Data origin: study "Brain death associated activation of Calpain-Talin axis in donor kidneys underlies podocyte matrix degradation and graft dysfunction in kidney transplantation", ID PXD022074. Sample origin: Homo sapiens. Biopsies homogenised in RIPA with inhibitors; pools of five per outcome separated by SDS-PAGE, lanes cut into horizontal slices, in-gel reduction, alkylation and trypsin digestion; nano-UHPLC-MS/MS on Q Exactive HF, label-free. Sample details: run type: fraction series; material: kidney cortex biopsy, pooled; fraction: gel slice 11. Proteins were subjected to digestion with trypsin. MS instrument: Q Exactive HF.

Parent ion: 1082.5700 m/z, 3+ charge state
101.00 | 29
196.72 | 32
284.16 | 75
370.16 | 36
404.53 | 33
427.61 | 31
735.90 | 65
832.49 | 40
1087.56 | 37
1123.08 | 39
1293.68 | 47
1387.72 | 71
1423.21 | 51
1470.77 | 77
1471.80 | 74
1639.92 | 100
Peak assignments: nothing assigned
Assignment: unknown
Measured neutral mass: 3244.688 Da